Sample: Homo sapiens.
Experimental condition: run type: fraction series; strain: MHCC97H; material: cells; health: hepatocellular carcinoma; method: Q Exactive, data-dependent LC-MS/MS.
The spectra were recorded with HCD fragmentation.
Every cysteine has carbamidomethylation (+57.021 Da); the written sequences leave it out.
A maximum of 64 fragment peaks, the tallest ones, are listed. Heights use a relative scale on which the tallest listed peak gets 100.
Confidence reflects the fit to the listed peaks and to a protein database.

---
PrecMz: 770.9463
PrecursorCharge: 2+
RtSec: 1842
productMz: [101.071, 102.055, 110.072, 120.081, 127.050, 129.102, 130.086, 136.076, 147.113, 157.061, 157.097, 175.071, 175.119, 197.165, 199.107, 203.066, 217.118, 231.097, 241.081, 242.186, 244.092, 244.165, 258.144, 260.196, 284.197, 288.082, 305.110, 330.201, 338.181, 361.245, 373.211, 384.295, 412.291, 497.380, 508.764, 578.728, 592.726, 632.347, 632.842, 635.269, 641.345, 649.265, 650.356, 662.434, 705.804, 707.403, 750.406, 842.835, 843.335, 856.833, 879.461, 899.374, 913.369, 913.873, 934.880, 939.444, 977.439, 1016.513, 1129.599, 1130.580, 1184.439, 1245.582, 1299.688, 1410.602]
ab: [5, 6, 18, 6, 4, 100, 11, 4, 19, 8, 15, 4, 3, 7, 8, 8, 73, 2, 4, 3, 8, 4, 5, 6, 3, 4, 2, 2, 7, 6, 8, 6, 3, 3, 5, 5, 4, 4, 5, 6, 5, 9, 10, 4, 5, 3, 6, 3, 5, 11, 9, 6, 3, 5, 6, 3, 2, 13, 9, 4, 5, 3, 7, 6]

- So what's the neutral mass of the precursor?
  1539.878 Da = 2 × (m/z − 1.00728).

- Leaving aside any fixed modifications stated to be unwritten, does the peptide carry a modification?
  None.

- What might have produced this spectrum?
  KIGILHENFQTLK (very high)

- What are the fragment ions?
  101.07 is imm Q; 102.06 is imm E; 110.07 is imm H; 120.08 is imm F; 129.10 is y1-H2O; 130.09 is y1-NH3; 147.11 is y1; 242.19 is b2; 260.20 is y2; 284.20 is int. IGI; 361.25 is y3; 384.30 is a4; 412.29 is b4; 508.76 is y8 2+; 632.35 is b11-H2O 2+; 632.84 is b11-NH3 2+; 641.35 is b11 2+; 650.36 is y11 2+; 662.43 is b6; 750.41 is y6; 879.46 is y7; 1016.51 is y8; 1129.60 is y9; 1299.69 is y11

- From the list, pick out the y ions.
  y1, y2, y3, y6, y7, y8, y9 and y11.

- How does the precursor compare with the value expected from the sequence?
  A theoretical m/z of 770.9459 puts the error at +0.5 ppm.

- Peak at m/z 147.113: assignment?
  That's y1 at m/z 147.113, in other words the last residue (K), charge 1+.

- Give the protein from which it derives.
  Cytoplasmic dynein 1 light intermediate chain 1 (DYNC1LI1, Q9Y6G9), residues 332 to 344.